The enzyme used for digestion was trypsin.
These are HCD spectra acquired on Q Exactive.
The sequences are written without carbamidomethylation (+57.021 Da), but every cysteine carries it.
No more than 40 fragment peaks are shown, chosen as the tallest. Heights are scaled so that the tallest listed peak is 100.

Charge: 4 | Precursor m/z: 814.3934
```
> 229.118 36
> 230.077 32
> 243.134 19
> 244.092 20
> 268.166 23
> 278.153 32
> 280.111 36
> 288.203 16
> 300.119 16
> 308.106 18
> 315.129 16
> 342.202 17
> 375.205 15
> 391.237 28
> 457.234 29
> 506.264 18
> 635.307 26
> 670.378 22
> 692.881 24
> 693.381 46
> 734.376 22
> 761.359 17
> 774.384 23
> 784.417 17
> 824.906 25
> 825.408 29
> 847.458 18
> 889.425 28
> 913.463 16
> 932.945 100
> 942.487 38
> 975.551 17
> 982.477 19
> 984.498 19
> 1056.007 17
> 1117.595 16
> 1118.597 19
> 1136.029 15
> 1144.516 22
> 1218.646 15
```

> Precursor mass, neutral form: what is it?
A neutral mass of 3253.544 Da follows from (m/z − 1.00728) × 4.

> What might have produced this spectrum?
DLKELANEACFVSETAEENEKLVNNLM(ox)K
P(correct): 99%

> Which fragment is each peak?
mz,ion
635.307,y5
734.376,y6
847.458,y7
975.551,y8
1218.646,y10
774.384,y13 2+
824.906,y14 2+
889.425,y15 2+
932.945,y16 2+
982.477,y17 2+
1056.007,y18 2+
1136.029,y19 2+
229.118,b2
670.378,b6
784.417,b7
913.463,b8
457.234,b8 2+
984.498,b9
1144.516,b10
243.134,int. EL
244.092,int. NE
280.111,int. CF-CO
308.106,int. CF
315.129,int. ANE
825.408,y14 2+ iso1